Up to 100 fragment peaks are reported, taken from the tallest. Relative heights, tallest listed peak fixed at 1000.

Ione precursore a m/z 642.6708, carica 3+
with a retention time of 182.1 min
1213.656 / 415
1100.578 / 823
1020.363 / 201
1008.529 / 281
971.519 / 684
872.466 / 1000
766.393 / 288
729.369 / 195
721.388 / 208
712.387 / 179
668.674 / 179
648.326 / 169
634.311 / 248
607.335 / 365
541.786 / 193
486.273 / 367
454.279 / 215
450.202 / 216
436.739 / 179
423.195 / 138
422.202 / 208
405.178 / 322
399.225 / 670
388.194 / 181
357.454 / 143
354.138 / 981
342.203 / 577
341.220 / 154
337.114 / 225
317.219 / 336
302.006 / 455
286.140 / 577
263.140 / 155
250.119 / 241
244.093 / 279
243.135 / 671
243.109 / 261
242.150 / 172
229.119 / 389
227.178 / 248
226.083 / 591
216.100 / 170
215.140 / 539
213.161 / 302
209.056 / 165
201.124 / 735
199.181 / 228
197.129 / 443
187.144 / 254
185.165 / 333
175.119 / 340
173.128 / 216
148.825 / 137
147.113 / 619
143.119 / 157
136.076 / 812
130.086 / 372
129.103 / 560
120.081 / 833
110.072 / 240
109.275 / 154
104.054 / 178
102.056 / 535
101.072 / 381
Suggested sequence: ENQLEVLEVSW[Dioxidation]LHGLK
Confidence: very likely
Mods: dioxidation on W11; Formula: C86H136N22O28; Monoisotopic mass: 1924.9894 Da; Mass error: +0.6 ppm; Protein match: Leucine-rich alpha-2-glycoprotein (LRG1, P02750); Protein positions: 149-164; Species: Homo sapiens; Order not shown by the fragments: E1-N2, Q3-L4, E5-V6, S10-L12, G14-L15
Peak assignments:
mz,ion
101.07,Imm-Q
102.06,a1
110.07,Imm-H
129.10,y1-H2O
130.09,y1-NH3
147.11,y1
216.10,a2
226.08,b2-H2O
244.09,b2
317.22,y3
342.20,internal LEV
354.14,b3-H2O
405.18,internal VSW[Dioxidation]
436.74,y7^2+
454.28,y4
486.27,y8^2+
541.79,y9-H2O^2+
607.34,y10^2+
712.39,y12-H2O^2+
721.39,y12^2+
872.47,y7
1100.58,y9
1213.66,y10

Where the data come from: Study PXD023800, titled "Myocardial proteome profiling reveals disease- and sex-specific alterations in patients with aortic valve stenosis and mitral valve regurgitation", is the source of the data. Organism of origin: Homo sapiens. The sample: run type: pooled QC; method: Q Exactive HF-X, label-free data-dependent acquisition, unfractionated. Digest: trypsin. Fragmentation | HCD.